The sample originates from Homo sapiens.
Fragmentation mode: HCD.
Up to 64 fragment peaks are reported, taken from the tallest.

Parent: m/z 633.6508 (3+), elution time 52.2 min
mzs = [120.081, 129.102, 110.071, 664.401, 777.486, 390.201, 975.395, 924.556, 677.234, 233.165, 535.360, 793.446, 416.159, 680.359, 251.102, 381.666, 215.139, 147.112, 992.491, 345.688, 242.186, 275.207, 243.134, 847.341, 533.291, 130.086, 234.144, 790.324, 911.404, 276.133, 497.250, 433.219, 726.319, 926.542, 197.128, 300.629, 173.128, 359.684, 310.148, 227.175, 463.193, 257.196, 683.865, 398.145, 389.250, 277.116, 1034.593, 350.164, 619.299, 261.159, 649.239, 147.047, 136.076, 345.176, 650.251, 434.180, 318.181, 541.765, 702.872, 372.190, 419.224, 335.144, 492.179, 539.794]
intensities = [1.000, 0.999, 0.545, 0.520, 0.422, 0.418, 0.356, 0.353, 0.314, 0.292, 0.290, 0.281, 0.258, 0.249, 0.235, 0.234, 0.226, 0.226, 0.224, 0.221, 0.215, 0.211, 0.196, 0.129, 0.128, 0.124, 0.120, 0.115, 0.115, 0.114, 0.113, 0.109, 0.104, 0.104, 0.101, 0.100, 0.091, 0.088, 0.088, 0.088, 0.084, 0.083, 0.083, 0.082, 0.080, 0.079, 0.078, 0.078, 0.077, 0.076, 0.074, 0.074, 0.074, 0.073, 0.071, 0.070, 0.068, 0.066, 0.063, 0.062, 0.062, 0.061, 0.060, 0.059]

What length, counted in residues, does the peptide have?
It has 15 residues.

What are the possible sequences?
DYHM[+15.9949]NLGQFLEFLKK (99%)

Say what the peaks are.
110.071 [imm(H)] | 120.081 [imm(F)] | 129.102 [y1-H2O] | 130.086 [y1-NH3] | 136.076 [imm(Y)] | 147.112 [y1] | 215.139 [internal LE-CO] | 233.165 [internal FL-CO] | 242.186 [internal LK] | 243.134 [internal LE] | 251.102 [a2] | 257.196 [y2-H2O] | 261.159 [internal FL] | 275.207 [y2] | 276.133 [internal QF] | 277.116 [internal EF] | 372.190 [internal FLE-H2O] | 389.250 [y6++] | 390.201 [internal FLE] | 398.145 [b3-H2O] | 416.159 [b3] | 535.360 [y4] | 649.239 [a5] | 664.401 [y5] | 677.234 [b5] | 726.319 [b6-CH4SO] | 777.486 [y6] | 790.324 [b6] | 847.341 [b7] | 911.404 [b8-CH4SO] | 924.556 [y7] | 975.395 [b8] | 1034.593 [y8-H2O]
Apparently also in the isolation window: HKSEHVFQILFGIESK/3 at m/z 633.68, with 234.144 [y2] | 533.291 [y5] | 619.299 [b5] | 680.359 [y6] | 793.446 [y7]